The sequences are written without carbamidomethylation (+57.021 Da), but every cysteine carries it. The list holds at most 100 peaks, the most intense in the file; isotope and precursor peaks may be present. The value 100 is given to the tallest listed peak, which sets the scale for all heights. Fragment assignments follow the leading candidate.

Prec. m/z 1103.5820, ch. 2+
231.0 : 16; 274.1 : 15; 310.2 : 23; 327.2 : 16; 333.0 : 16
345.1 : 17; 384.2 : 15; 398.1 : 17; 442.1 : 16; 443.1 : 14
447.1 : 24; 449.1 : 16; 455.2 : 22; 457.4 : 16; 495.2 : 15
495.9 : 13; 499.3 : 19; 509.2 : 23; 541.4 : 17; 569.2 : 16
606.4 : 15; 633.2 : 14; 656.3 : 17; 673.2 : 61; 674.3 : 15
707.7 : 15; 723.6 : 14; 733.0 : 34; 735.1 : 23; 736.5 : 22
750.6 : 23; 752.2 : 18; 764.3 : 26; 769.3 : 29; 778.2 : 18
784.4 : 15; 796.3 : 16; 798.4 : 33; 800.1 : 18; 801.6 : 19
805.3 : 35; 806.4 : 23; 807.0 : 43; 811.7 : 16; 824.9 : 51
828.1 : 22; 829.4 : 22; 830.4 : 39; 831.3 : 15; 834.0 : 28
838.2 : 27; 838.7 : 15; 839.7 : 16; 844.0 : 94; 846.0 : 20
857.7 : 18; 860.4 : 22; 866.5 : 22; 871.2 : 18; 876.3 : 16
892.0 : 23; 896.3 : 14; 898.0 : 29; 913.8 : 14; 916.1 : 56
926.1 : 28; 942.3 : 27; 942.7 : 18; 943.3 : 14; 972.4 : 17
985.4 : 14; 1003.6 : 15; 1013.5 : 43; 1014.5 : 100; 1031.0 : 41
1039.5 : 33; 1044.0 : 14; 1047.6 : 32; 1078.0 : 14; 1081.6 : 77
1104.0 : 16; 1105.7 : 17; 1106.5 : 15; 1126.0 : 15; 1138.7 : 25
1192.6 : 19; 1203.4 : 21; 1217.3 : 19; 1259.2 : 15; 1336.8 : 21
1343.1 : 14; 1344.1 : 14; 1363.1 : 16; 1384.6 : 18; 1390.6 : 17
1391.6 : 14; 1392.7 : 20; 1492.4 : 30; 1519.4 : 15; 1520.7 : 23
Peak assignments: no ion series assigned
Possible peptides: no confident match

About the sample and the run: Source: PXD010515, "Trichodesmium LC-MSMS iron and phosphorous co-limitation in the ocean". Organism: Trichodesmium erythraeum IMS101. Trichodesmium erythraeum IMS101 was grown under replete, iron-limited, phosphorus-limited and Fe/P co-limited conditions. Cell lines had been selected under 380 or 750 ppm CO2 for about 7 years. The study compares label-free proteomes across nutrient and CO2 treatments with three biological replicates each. enzyme=trypsin. Spectrometer: Orbitrap Fusion. Fragment m/z values are accurate only to about 0.5.